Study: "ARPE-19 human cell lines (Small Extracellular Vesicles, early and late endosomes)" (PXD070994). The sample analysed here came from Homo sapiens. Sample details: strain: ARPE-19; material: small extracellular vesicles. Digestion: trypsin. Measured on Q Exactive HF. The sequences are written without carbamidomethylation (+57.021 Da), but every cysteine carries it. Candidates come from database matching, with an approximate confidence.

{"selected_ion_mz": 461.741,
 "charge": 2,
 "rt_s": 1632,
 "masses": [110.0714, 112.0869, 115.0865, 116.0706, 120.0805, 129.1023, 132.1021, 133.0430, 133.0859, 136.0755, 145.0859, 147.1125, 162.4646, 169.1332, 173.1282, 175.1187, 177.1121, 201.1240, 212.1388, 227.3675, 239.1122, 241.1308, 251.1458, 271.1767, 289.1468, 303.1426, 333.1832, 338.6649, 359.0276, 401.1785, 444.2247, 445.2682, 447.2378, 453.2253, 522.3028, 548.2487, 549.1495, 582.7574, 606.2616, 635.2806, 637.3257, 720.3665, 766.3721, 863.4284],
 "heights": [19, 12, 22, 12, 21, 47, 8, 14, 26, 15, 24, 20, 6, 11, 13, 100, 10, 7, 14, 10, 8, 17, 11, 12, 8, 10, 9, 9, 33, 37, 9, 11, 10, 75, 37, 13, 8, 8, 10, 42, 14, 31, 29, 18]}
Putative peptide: REDFSLR
Est. probability: 0.99
Mods: none; Monoisotopic mass: 921.4668 Da; Neutral mass: 921.467 Da; Order not shown by the fragments: none
Matched peaks:
Imm-R-NH3: 112.0869
Imm-F: 120.0805
int(SL-CO): 173.1282
y(1): 175.1187
int(SL): 201.1240
y(2)-NH3: 271.1767
b(3): 401.1785
precursor-NH3++: 453.2253
y(4): 522.3028
b(4): 548.2487
b(5): 635.2806
y(5): 637.3257
y(6): 766.3721